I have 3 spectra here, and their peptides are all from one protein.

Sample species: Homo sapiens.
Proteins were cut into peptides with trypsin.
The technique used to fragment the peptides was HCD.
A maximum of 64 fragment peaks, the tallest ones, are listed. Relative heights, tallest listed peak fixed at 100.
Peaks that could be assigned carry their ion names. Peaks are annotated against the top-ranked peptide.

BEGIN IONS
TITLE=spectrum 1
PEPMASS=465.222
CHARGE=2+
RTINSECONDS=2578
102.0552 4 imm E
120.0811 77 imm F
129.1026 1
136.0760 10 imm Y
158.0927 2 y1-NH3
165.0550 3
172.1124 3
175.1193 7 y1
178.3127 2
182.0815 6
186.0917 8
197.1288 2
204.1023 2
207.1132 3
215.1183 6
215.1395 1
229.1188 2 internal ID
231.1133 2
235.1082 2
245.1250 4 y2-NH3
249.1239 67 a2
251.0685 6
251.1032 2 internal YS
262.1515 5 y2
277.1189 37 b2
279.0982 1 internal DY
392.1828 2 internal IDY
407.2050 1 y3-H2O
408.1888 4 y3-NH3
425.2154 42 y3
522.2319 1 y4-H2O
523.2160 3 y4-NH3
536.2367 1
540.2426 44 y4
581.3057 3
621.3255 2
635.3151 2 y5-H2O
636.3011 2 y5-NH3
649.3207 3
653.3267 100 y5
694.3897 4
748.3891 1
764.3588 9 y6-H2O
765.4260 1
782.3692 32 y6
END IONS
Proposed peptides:
1. FEIDYSR (confidence 99%)

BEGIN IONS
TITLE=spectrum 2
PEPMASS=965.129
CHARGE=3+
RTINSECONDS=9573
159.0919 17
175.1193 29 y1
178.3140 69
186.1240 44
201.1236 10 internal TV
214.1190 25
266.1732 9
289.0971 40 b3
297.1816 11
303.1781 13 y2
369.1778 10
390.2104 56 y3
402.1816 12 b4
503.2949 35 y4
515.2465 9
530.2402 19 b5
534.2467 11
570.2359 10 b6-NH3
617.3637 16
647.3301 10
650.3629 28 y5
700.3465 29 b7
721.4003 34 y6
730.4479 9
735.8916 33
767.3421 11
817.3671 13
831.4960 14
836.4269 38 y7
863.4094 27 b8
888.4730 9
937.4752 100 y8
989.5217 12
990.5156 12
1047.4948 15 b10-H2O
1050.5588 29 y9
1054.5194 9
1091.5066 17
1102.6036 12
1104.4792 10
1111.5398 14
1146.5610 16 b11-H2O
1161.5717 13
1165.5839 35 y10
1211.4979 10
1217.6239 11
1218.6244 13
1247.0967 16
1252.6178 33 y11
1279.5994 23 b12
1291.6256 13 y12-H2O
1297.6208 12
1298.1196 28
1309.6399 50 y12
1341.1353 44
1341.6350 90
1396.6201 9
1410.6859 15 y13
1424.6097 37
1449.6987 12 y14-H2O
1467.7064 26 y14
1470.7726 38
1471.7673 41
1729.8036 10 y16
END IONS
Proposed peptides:
1. C(cam)GALQGLYTTVDFGTGSN(deam)ITDAFLSQR (confidence 99%)

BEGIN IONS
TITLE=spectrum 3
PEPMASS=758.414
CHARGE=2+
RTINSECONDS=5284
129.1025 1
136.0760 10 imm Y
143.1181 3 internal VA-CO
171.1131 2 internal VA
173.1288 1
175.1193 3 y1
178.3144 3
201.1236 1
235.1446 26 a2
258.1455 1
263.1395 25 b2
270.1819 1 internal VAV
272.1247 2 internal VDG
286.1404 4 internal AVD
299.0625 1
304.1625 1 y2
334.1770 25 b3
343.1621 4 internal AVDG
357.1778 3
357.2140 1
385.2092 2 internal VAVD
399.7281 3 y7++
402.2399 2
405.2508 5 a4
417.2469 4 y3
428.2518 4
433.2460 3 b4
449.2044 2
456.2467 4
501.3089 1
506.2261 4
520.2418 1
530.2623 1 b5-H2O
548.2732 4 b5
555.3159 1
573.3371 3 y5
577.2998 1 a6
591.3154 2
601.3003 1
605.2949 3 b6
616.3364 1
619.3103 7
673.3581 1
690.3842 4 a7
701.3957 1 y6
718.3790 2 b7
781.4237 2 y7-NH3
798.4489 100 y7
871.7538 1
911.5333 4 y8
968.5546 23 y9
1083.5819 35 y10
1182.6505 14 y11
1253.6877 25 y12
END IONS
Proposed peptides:
1. YVAVDGIPQGVLER (confidence 99%)

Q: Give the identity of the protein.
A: Beta-galactosidase (GLB1, P16278).

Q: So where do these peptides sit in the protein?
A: FEIDYSR (32-38), CGALQGLYTTVDFGTGSNITDAFLSQR (230-256), YVAVDGIPQGVLER (444-457).

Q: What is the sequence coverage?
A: Coverage 7% (48/677 residues).